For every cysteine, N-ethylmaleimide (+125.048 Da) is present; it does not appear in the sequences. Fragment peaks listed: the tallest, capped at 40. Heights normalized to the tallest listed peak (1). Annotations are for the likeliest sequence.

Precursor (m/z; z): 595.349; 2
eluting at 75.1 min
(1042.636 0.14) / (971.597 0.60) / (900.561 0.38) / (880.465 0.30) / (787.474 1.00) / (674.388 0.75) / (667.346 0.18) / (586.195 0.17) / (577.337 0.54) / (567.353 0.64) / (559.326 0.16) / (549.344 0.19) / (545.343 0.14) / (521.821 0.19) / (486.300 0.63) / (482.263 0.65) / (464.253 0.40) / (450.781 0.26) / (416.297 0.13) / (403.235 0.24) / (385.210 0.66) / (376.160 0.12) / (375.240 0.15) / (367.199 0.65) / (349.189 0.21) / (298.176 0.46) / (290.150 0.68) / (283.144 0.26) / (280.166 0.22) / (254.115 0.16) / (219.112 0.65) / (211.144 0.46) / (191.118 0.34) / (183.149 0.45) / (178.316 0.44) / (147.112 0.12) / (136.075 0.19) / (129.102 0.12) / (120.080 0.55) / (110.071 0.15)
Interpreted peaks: 147.112 = y1 | 416.297 = y3 | 545.343 = y4 | 674.388 = y5 | 787.474 = y6 | 900.561 = y7 | 450.781 = y7++ | 971.597 = y8 | 486.300 = y8++ | 1042.636 = y9 | 521.821 = y9++ | 219.112 = b2 | 290.150 = b3 | 403.235 = b4 | 129.102 = y1-H2O | 191.118 = a2 | 375.240 = a4 | 120.080 = imm. F
Possible identities:
* FAALLEELRK - high, 99%
Molecular formula: C55H92N14O15
Cleavages seen: 8 of 9
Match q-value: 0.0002
Cleavage: one end was not made by the enzyme
Stretches of unproven order: L8-R9

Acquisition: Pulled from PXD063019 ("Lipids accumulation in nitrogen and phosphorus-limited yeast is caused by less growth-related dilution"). The study's record names Yarrowia lipolytica and Rhodotorula toruloides. Experimental condition: strain: IFO0880; material: cells; method: label-free data-dependent acquisition, Orbitrap Fusion Lumos. Cleaved with trypsin. Precursors were fragmented using HCD.